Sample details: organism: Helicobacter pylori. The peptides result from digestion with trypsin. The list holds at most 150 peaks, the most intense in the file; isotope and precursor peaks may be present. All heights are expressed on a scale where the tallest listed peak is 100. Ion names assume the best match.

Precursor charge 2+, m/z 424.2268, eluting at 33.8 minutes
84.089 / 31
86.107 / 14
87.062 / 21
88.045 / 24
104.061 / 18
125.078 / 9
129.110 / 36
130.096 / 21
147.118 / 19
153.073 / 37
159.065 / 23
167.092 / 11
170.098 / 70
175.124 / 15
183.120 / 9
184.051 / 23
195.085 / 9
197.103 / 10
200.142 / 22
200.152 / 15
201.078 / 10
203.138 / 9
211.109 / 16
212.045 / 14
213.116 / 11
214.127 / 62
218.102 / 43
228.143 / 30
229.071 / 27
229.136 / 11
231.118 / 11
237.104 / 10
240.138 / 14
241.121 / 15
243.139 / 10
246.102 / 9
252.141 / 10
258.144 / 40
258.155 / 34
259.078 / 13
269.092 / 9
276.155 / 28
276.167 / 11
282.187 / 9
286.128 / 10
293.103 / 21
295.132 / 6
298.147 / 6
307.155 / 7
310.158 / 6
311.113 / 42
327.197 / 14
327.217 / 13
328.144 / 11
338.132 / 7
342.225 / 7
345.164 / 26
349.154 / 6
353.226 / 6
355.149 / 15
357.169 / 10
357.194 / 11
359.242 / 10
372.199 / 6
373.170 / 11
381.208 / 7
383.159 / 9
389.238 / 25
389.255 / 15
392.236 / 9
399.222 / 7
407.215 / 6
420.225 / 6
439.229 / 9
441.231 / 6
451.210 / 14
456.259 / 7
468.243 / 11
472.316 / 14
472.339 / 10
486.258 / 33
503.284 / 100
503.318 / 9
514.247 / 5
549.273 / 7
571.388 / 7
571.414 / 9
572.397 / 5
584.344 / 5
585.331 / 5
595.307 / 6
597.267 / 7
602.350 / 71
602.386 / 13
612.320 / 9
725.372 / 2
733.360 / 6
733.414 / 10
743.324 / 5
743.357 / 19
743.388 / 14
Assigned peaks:
503.284 y4+
602.350 y5+
258.144 y2-H2O+
486.258 y4-NH3+
276.155 y2+
345.164 b3+
389.238 y3+
243.139 y4-H2O++
252.141 y4++
584.344 y5-H2O+
585.331 y5-NH3+
Interpretation: NMVNLEK, probability 80%; or anything else, probability 20%
Measured neutral mass: 846.439 Da